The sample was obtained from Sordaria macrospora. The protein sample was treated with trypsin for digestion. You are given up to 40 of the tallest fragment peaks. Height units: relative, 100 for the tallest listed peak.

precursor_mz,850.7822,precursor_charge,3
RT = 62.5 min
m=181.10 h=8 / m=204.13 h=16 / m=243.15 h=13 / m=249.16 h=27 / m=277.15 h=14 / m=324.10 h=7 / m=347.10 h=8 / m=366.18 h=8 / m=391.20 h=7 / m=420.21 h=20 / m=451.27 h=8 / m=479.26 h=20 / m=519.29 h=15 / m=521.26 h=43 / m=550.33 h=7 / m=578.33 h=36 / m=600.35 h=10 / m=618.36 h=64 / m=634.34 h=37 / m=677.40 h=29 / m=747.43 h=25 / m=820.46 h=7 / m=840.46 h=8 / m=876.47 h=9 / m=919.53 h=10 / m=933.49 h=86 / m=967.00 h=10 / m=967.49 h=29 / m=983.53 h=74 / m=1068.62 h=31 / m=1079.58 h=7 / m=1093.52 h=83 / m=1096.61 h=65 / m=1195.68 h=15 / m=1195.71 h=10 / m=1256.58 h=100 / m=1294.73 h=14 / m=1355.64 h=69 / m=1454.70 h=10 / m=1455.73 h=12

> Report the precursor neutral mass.
2549.325 Da, where the mass equals 3 times (m/z − 1.00728).

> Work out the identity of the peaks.
204.13  y2
420.21  y4
521.26  y5
634.34  y6
747.43  y7
876.47  y8
933.49  y9
1093.52  y10
1256.58  y11
1355.64  y12
277.15  b2
391.20  b3
519.29  b4
618.36  b5
983.53  b9
1096.61  b10
1195.68  b11
600.35  b5-H2O
1079.58  b10-NH3
249.16  a2
1068.62  a10
243.15  int NK
324.10  int YC(cam)
347.10  int C(cam)GE
366.18  int PPNG
479.26  int PPNGL
578.33  int PPNGLV

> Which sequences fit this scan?
LYNKVPPNGLVVYC(cam)GEILTSEGK 99%

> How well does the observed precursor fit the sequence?
theoretical_mz=850.7806; error=+1.9 ppm.